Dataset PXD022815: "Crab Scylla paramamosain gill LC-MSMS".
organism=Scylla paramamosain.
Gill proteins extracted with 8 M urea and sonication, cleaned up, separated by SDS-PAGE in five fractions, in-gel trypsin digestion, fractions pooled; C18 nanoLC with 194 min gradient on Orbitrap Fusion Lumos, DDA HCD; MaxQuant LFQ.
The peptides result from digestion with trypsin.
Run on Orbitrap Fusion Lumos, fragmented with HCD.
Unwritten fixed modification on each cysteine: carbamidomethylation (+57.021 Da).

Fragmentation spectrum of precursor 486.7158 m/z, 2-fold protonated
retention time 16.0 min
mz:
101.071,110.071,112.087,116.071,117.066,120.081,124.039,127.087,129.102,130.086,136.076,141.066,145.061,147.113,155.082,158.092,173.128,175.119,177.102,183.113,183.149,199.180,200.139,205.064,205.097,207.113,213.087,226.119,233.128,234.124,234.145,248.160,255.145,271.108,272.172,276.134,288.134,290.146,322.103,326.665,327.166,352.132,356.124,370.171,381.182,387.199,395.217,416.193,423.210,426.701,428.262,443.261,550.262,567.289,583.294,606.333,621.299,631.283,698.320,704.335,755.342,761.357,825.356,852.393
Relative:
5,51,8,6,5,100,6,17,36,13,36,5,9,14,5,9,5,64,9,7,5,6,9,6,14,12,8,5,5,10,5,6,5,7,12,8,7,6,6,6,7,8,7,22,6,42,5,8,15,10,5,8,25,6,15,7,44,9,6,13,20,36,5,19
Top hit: FGM(+15.99)AYPDR
Confidence: high
Modifications: oxidation on M3
Precursor mass error: -0.1 ppm
Intensity explained: 51%
Cleavages seen: 7 of 7
Observed mass: 971.417 Da
Peaks accounted for: F immonium 120.081, y1 175.119, y5 621.299, y3 387.199, y7-CH4SO 761.357, Y immonium 136.076, y4 550.262, y3-NH3 370.171, b2 205.097, y6-CH4SO 704.335, a2 177.102, y1-NH3 158.092, int. PD 213.087, R-NH3 immonium 112.087, b3 352.132, b3-CH4SO 288.134, int. GM(+15.99) 205.064, y2 290.146, y7 825.356